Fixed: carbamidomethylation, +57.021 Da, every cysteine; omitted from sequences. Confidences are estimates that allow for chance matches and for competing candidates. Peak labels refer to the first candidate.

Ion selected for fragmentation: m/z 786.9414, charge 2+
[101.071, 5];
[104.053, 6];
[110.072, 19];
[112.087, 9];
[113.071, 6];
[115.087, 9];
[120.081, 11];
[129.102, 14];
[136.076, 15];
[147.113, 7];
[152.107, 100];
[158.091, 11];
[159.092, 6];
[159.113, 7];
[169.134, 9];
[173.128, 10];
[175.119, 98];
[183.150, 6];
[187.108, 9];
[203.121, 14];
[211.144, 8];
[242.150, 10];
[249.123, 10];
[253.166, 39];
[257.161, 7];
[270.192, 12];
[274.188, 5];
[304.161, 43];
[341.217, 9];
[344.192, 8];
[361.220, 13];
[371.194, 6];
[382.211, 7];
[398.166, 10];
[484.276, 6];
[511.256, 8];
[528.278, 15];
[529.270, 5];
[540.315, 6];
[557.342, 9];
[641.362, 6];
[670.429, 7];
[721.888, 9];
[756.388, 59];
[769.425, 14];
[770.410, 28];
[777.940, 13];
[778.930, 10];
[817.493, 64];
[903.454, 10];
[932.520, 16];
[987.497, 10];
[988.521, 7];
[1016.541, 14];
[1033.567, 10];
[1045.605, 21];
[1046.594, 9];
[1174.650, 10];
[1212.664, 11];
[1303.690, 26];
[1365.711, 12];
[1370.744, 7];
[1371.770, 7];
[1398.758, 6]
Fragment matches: 175.119: y1 +R, 274.188: y2 +V, 361.220: y3 +S, 557.342: y4 +K[+68.0262], 670.429: y5 +L, 817.493: y6 +F, 932.520: y7 +D, 1045.605: y8 +L, 1174.650: y9 +E, 1303.690: y10 +E, 270.192: b2 +LR, 528.278: b4 +EE, 641.362: b5 +L, 756.388: b6 +D, 903.454: b7 +F, 1016.541: b8 +L, 1212.664: b9 +K[+68.0262], 1398.758: b11 +SV, 158.091: y1-17, 257.161: y2-17, 344.192: y3-17, 540.315: y4-17, 721.888: y11-17^2+, 253.166: b2-17, 382.211: b3-17, 511.256: b4-17, 777.940: precursor-18^2+, 159.113: internal SV-28, 187.108: internal SV, 112.087: imm(R-17), 120.081: imm(F)
Ranked matches:
#1 LREELDFLK[+68.0262]SVR, almost certain, 99%
Mods: crotonylation on K9; Chemical formula: C71H117N19O21; Calculated monoisotopic mass: 1571.8671 Da; Mass error: +0.7 ppm; Intensity explained: 55%; Organism: Escherichia coli; Observed mass: 1571.868 Da; Order not fixed by the main ion series: L1-R2

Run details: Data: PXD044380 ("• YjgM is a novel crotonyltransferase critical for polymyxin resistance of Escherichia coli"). Sample origin: Escherichia coli. Recorded for this sample: material: whole-cell protein; genotype: wild type; extract: crotonyl-lysine peptide enrichment. Digestion: trypsin. These are HCD spectra acquired on Q Exactive.